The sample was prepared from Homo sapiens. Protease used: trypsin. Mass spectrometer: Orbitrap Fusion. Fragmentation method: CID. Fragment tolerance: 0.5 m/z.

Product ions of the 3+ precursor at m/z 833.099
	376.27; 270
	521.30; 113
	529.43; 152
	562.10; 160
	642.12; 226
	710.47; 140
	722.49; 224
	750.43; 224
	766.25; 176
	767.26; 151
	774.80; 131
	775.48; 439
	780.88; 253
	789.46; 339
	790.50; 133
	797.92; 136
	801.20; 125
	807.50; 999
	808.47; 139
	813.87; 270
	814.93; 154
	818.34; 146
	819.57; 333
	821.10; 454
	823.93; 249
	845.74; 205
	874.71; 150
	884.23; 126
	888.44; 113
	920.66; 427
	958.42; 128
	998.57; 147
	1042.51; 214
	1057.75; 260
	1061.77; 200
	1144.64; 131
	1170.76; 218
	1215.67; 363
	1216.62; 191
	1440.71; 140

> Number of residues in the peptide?
17 amino acid residues.

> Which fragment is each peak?
376.27 = y1, 807.50 = y5, 920.66 = y6, 1057.75 = y7, 529.43 = y7++, 642.12 = y9++, 888.44 = y13++, 722.49 = b4, 998.57 = b6, 1215.67 = b8, 1440.71 = b10, 789.46 = b11++, 874.71 = b13++, 1061.77 = b16++, 750.43 = y4 or y11++, 808.47 = y5 isotope, 1216.62 = b8 isotope

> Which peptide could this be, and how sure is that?
1. (+229.16)-TLMFFEGC(+57.02)PQHLGC(+57.02)TIK(+229.16)	near certain

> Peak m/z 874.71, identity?
That's b13++ at m/z 874.71, in other words the first 13 residues (TLMFFEGCPQHLG), charge 2+.

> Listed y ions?
y1, y5, y6, y7, y9 and y13.

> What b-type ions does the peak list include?
b4, b6, b8, b10, b11, b13 and b16.